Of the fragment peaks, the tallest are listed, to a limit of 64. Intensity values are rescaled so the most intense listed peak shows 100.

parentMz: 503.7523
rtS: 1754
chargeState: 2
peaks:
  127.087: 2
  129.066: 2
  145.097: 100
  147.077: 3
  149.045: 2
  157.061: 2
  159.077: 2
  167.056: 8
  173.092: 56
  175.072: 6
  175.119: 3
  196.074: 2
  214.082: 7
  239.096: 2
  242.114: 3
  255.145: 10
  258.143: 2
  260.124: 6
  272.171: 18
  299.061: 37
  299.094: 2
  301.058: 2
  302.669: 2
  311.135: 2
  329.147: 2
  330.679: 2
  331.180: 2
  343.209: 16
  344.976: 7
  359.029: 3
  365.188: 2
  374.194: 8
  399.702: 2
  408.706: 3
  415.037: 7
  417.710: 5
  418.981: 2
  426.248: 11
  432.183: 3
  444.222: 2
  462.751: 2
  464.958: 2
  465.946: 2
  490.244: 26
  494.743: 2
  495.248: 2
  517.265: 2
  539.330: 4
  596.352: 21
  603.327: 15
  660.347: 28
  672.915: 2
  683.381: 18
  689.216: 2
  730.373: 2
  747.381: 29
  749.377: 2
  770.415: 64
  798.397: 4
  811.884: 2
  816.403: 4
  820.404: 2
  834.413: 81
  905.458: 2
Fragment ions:
175.119: y1 +R
272.171: y2 +P
343.209: y3 +A
490.244: y4 +M[Oxidation]
603.327: y5 +L
660.347: y6 +G
330.679: y6^2
747.381: y7 +S
374.194: y7^2
834.413: y8 +S
417.710: y8^2
905.458: y9 +A
173.092: b2 +TA
260.124: b3 +S
517.265: b6 +SGL
255.145: y2-NH3
426.248: y4-CH4SO
539.330: y5-CH4SO
596.352: y6-CH4SO
683.381: y7-CH4SO
365.188: y7-H2O^2
770.415: y8-CH4SO
816.403: y8-H2O
408.706: y8-H2O^2
444.222: y9-H2O^2
242.114: b3-H2O
329.147: b4-H2O
145.097: a2
494.743: parent-H2O^2
147.077: int SS-CO
157.061: int SS-H2O
159.077: int AS
175.072: int SS
258.143: int SGL
Assignment: TASSGLM[Oxidation]APR
Match confidence: confident, 99%
PTMs: oxidation on M7; Calculated monoisotopic mass: 1005.4913 Da; Precursor mass error: -1.3 ppm; Bonds covered: 9 of 9; Observed mass: 1005.490 Da; Residues whose order the peaks leave open: none

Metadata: The sample under study is from Homo sapiens. The experiment used HCD for fragmentation.